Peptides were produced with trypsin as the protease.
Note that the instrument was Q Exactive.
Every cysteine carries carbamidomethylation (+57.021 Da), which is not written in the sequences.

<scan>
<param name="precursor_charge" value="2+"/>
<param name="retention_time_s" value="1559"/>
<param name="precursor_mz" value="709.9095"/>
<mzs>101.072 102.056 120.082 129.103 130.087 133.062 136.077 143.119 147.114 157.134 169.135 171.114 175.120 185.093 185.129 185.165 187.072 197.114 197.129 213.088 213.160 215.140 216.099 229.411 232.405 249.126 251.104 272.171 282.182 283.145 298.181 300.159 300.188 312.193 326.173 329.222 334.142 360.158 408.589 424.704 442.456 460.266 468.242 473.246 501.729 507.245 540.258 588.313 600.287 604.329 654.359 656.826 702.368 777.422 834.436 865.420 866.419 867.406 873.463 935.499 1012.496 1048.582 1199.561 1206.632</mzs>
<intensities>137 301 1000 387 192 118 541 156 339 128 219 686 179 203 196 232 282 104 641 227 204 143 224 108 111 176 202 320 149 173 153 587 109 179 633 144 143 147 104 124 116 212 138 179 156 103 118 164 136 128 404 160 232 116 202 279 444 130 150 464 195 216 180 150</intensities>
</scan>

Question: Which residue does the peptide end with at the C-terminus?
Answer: Arginine, i.e. R.

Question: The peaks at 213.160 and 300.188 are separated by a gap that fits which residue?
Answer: The spacing comes out at 87.028. That corresponds to serine (S), residue mass 87.032.

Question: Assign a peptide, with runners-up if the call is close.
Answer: VLSALTGTEFKPR - near certain

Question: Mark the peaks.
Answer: 102.056 is Imm-E | 120.082 is Imm-F | 175.120 is y_1 | 185.165 is a_2 | 213.160 is b_2 | 272.171 is y_2 | 282.182 is b_3-18 | 300.188 is b_3 | 468.242 is y_8^2 | 777.422 is y_6 | 834.436 is y_7 | 935.499 is y_8 | 1048.582 is y_9 | 1206.632 is y_11

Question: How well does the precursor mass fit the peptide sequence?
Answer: m/z (calc) = 709.9037; error = +8.1 ppm.

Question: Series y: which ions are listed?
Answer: y1, y2, y6, y7, y8, y9 and y11.